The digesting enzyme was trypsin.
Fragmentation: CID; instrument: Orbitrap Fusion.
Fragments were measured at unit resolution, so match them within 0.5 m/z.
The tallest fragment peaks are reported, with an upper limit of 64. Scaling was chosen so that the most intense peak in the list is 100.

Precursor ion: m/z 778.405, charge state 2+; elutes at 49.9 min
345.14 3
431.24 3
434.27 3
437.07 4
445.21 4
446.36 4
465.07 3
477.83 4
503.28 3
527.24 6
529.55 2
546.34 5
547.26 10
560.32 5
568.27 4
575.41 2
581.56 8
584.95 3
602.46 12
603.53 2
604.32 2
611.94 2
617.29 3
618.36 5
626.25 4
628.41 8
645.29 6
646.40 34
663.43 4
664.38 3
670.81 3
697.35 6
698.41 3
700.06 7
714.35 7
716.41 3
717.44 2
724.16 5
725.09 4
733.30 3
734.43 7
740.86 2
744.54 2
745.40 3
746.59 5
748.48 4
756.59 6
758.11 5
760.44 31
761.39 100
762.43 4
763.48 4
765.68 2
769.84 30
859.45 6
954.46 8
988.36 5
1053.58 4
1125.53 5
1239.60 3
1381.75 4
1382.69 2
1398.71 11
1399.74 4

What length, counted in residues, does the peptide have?
Residues: 11.

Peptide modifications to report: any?
Yes, it has a TMT 6/10/11-plex tag on the N-terminus.

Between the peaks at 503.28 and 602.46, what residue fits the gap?
Gap: 99.18 | Match: valine (V) | Residue mass: 99.07

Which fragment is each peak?
y4 503.28
y5 +V 602.46
y7 +QE 859.45
y9 +HE 1125.53
y10 +N 1239.60
b2 +(tmt)-SN 431.24
b3 +H 568.27
b4 +E 697.35
b6 +QE 954.46
b7 +V 1053.58
b10 +NTL 1381.75
y6-NH3 714.35
p-H2O++ 769.84
y5 M+1 603.53
b4 M+1 698.41
b10 M+1 1382.69

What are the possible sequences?
(tmt)-SNHEQEVNTLR
Conf.: 99%

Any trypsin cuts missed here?
None.